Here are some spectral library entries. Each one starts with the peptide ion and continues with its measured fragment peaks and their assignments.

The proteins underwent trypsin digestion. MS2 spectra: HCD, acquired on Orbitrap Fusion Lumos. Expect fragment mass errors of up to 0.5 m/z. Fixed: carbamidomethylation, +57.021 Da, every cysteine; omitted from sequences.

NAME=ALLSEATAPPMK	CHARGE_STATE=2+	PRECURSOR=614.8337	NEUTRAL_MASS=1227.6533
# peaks
m/z 157.13: 26 a2, m/z 158.12: 1, m/z 173.17: 2, m/z 183.17: 2, m/z 185.18: 26 b2, m/z 186.15: 2, m/z 199.20: 3, m/z 201.18: 5, m/z 217.15: 2, m/z 227.21: 2,
m/z 253.25: 2, m/z 270.21: 2 a3, m/z 278.21: 2 y2, m/z 288.18: 3, m/z 298.30: 7 b3, m/z 312.21: 3, m/z 326.28: 3, m/z 330.24: 1, m/z 341.26: 2, m/z 344.27: 7,
m/z 355.23: 1, m/z 357.27: 2, m/z 367.32: 2 b4-H2O, m/z 371.23: 2, m/z 375.29: 8 y3, m/z 383.29: 3, m/z 385.30: 3 b4, m/z 401.27: 3, m/z 424.30: 1, m/z 442.29: 3,
m/z 454.33: 6 y4-H2O, m/z 455.34: 1, m/z 457.43: 2, m/z 460.29: 1, m/z 472.36: 100 y4, m/z 473.31: 19 y4 M+1, m/z 496.33: 2, m/z 513.60: 3, m/z 514.32: 2 b5, m/z 525.33: 1,
m/z 543.36: 12 y5, m/z 544.36: 3 y5 M+1, m/z 555.34: 3, m/z 573.37: 1, m/z 626.37: 2 y6-H2O, m/z 644.44: 15 y6, m/z 645.39: 4 y6 M+1, m/z 668.45: 2 b7-H2O, m/z 697.48: 2, m/z 715.44: 25 y7,
m/z 716.44: 9 y7 M+1, m/z 739.41: 2 b8-H2O, m/z 826.48: 3 y8-H2O, m/z 844.48: 18 y8, m/z 845.47: 7 y8 M+1, m/z 913.52: 5 y9-H2O, m/z 914.48: 2, m/z 931.58: 53 y9, m/z 932.53: 24 y9 M+1, m/z 941.50: 2,
m/z 1026.58: 3 y10-H2O, m/z 1027.59: 1, m/z 1044.61: 22 y10, m/z 1045.59: 13 y10 M+1
Confidence in the match: 99%

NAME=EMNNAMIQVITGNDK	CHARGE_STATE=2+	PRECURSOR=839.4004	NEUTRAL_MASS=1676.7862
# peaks
m/z 154.91: 20, m/z 201.11: 26, m/z 229.03: 19, m/z 262.09: 19 y2, m/z 268.12: 39, m/z 269.17: 20, m/z 300.09: 19, m/z 403.24: 32, m/z 426.22: 17, m/z 431.21: 40,
m/z 432.17: 19, m/z 433.26: 25 y4, m/z 443.43: 16, m/z 444.21: 15, m/z 452.09: 15, m/z 454.24: 22, m/z 471.26: 25 b4-H2O, m/z 472.20: 25 b4-NH3, m/z 515.25: 16, m/z 516.35: 19 y5-H2O,
m/z 525.24: 19, m/z 534.28: 100 y5, m/z 542.19: 88 b5-H2O, m/z 543.22: 44, m/z 544.22: 17, m/z 545.34: 19, m/z 556.26: 15, m/z 560.23: 21 b5, m/z 573.35: 17, m/z 585.19: 18,
m/z 603.33: 18, m/z 629.38: 19 y6-H2O, m/z 647.39: 62 y6, m/z 657.27: 17, m/z 673.30: 18 b6-H2O, m/z 724.70: 49, m/z 725.41: 33, m/z 734.48: 28, m/z 735.34: 22, m/z 746.47: 48 y7,
m/z 747.44: 16 y7 M+1, m/z 830.59: 17 precursor-H2O++, m/z 856.51: 20 y8-H2O, m/z 857.44: 38 y8-NH3, m/z 874.49: 60 y8, m/z 875.36: 27 y8 M+1, m/z 904.46: 67, m/z 905.50: 59, m/z 906.45: 35, m/z 964.66: 17,
m/z 987.60: 82 y9, m/z 988.61: 31 y9 M+1, m/z 1017.58: 29, m/z 1018.52: 45, m/z 1118.59: 76 y10, m/z 1119.62: 54 y10 M+1, m/z 1176.38: 24, m/z 1180.57: 20, m/z 1181.62: 34, m/z 1182.48: 24,
m/z 1189.75: 25 y11, m/z 1190.64: 17 y11 M+1, m/z 1303.69: 16 y12, m/z 1448.80: 15
Confidence in the match: 99%

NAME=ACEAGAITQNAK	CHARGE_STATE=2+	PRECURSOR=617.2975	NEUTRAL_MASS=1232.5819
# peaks
m/z 199.10: 5, m/z 204.15: 19 a2, m/z 215.07: 28 b2-NH3, m/z 218.18: 4 y2, m/z 230.18: 4, m/z 232.07: 57 b2, m/z 242.17: 3, m/z 262.10: 5, m/z 270.16: 22, m/z 271.15: 3,
m/z 283.20: 3, m/z 290.12: 14, m/z 298.16: 5, m/z 311.17: 5, m/z 315.20: 5 y3-NH3, m/z 329.16: 3, m/z 332.23: 15 y3, m/z 333.15: 4, m/z 343.24: 5 b3-H2O, m/z 344.23: 5,
m/z 361.11: 49 b3, m/z 362.08: 6 b3 M+1, m/z 387.19: 5, m/z 398.21: 5, m/z 415.25: 7, m/z 424.21: 3, m/z 426.14: 3, m/z 432.21: 7 b4, m/z 442.34: 7 y4-H2O, m/z 443.29: 10 y4-NH3,
m/z 460.29: 14 y4, m/z 461.18: 6, m/z 489.22: 6 b5, m/z 526.30: 4, m/z 528.31: 4, m/z 542.28: 4 b6-H2O, m/z 543.33: 5 y5-H2O, m/z 544.31: 7 y5-NH3, m/z 560.30: 9 b6, m/z 561.35: 55 y5,
m/z 562.32: 14 y5 M+1, m/z 573.02: 8 y11-H2O++, m/z 581.94: 8 y11++, m/z 599.52: 3, m/z 608.64: 3, m/z 639.31: 4, m/z 656.34: 6, m/z 657.36: 3, m/z 674.43: 40 y6, m/z 675.43: 13 y6 M+1,
m/z 745.46: 22 y7, m/z 746.46: 8 y7 M+1, m/z 785.43: 4 y8-NH3, m/z 802.51: 100 y8, m/z 803.45: 34 y8 M+1, m/z 804.19: 3, m/z 838.48: 3, m/z 856.51: 6 y9-NH3, m/z 873.55: 81 y9, m/z 874.51: 34 y9 M+1,
m/z 984.54: 14 y10-H2O, m/z 985.56: 10, m/z 1002.56: 80 y10, m/z 1003.53: 39 y10 M+1
Confidence in the match: 99%

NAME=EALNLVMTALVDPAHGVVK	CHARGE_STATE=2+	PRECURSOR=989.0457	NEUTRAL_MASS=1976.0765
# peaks
m/z 201.07: 10 b2, m/z 228.12: 13, m/z 296.19: 7 b3-H2O, m/z 299.23: 7, m/z 314.22: 9 b3, m/z 327.24: 9 y3-H2O, m/z 341.19: 7, m/z 382.24: 6, m/z 402.31: 11 y4, m/z 410.26: 11 b4-H2O,
m/z 411.20: 9, m/z 412.25: 10, m/z 413.27: 6, m/z 428.27: 26 b4, m/z 429.25: 7 b4 M+1, m/z 462.25: 8, m/z 482.35: 5, m/z 496.26: 9, m/z 510.31: 5, m/z 511.28: 6,
m/z 513.32: 9 a5, m/z 523.32: 20 b5-H2O, m/z 524.30: 20 b5-NH3, m/z 527.35: 6, m/z 539.40: 16 y5, m/z 541.33: 28 b5, m/z 542.32: 8 b5 M+1, m/z 561.35: 9, m/z 577.34: 7, m/z 595.41: 12,
m/z 597.33: 6, m/z 612.41: 7 a6, m/z 622.45: 6 b6-H2O, m/z 623.36: 11 b6-NH3, m/z 640.44: 15 b6, m/z 641.38: 7 b6 M+1, m/z 676.38: 7, m/z 707.52: 100 y7, m/z 708.46: 35 y7 M+1, m/z 709.36: 7,
m/z 822.51: 27 y8, m/z 823.45: 15 y8 M+1, m/z 921.59: 27 y9, m/z 922.55: 14 y9 M+1, m/z 925.48: 6 b9-H2O, m/z 1034.65: 29 y10, m/z 1035.68: 18 y10 M+1, m/z 1092.57: 6, m/z 1105.62: 35 y11, m/z 1106.67: 22 y11 M+1,
m/z 1191.65: 8, m/z 1192.68: 5, m/z 1206.74: 43 y12, m/z 1207.75: 34 y12 M+1, m/z 1208.75: 5, m/z 1319.72: 7 y13-H2O, m/z 1337.80: 83 y13, m/z 1338.80: 56 y13 M+1, m/z 1339.83: 21, m/z 1436.88: 40 y14,
m/z 1437.86: 31 y14 M+1, m/z 1438.86: 12 b14, m/z 1549.93: 9 y15, m/z 1550.91: 6 y15 M+1
Confidence in the match: 99%